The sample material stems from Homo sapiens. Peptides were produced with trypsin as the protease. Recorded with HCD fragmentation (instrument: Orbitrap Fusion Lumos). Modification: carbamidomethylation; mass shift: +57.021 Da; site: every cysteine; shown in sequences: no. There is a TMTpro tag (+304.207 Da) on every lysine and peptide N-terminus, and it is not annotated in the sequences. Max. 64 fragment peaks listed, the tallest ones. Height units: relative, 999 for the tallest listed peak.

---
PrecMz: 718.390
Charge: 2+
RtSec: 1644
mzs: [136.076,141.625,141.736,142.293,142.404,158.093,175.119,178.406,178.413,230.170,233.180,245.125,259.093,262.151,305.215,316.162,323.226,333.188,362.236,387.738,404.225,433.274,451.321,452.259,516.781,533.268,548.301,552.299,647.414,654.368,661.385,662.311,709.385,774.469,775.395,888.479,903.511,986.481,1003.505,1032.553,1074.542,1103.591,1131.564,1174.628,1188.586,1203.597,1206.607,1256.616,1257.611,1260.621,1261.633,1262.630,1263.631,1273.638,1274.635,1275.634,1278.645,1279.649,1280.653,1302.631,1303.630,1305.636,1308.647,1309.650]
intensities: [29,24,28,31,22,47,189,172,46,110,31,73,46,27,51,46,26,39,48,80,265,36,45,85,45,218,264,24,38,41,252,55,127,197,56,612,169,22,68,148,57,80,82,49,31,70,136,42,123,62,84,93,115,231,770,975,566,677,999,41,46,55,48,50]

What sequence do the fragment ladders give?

The precursor is at m/z 718.390, its charge is 2+, and its neutral mass is 1434.765 Da.

y series | from C-terminus | start H2O + H+ (19.018):
y1 175.119: +156.101 = R
y2 262.151: +87.032 = S
y3 333.188: +71.037 = A
y4 404.225: +71.037 = A
y5 533.268: +129.043 = E
y6 662.311: +129.043 = E
y7 775.395: +113.084 = L/I
y8 888.479: +113.084 = L/I
y9 1003.505: +115.026 = D
y10 1074.542: +71.037 = A
Intact peptide (MH+) less the final y ion: 361.23 = G with the terminal +304.21

We read the b series from the N-terminus, starting from a proton (1.007):
b1 362.236: +361.229 = G with the terminal +304.21
b2 433.274: +71.038 = A
b3 548.301: +115.027 = D
b4 661.385: +113.084 = L/I
b5 774.469: +113.084 = L/I
b6 903.511: +129.042 = E
b7 1032.553: +129.042 = E
b8 1103.591: +71.038 = A
b9 1174.628: +71.037 = A
Step from the last b ion to MH+ less water: 243.13 = maybe R + S; order not shown

The spectrum matches GADLIEEAASR, whose calculated mass is 1434.764 Da. Note that the steps do not separate L from I.

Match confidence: 99%
Labelled peaks:
158.093  y(1)-NH3
175.119  y(1)
245.125  y(2)-NH3
262.151  y(2)
305.215  cleaved tag
316.162  y(3)-NH3
333.188  y(3)
362.236  b(1)
404.225  y(4)
433.274  b(2)
533.268  y(5)
548.301  b(3)
661.385  b(4)
662.311  y(6)
709.385  p-H2O++
774.469  b(5)
775.395  y(7)
888.479  y(8)
903.511  b(6)
986.481  y(9)-NH3
1003.505  y(9)
1032.553  b(7)
1074.542  y(10)
1103.591  b(8)
1174.628  b(9)